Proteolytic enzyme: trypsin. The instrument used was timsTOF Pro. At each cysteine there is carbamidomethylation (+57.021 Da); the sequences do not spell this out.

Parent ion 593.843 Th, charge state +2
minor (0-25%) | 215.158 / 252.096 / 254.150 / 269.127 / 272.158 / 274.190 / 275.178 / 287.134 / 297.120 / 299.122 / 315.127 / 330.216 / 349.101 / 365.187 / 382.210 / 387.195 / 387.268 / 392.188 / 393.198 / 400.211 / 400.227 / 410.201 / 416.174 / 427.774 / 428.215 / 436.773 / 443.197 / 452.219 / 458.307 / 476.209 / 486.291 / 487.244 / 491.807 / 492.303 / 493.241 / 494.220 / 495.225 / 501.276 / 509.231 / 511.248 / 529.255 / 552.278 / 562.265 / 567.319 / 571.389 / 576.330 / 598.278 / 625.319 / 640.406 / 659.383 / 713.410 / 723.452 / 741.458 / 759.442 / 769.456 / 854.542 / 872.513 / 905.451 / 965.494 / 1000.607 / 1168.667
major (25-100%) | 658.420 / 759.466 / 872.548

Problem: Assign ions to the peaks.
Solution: 274.19 y2 | 387.27 y3 | 458.31 y4 | 571.39 y5 | 658.42 y6 | 759.47 y7 | 872.55 y8 | 436.77 y8^2+ | 1000.61 y9 | 315.13 b3 | 428.22 b4 | 529.26 b5 | 640.41 y6-H2O | 741.46 y7-H2O | 854.54 y8-H2O | 427.77 y8-H2O^2+ | 491.81 y9-H2O^2+ | 297.12 b3-H2O | 410.20 b4-H2O | 511.25 b5-H2O | 598.28 b6-H2O | 287.13 a3 | 254.15 int. SLA-H2O | 272.16 int. SLA

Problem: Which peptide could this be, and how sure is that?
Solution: EGQITSLALVR (prob. 99%)

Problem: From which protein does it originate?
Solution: Cupin 2 conserved barrel domain protein (Amuc_0914, B2UQL1), residues 23 to 33.

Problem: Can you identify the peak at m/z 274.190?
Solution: m/z: 274.190 | Ion: y2 | Description: the last 2 residues (VR), charge 1+

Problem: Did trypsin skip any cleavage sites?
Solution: None.

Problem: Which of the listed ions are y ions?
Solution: y2, y3, y4, y5, y6, y7, y8 and y9.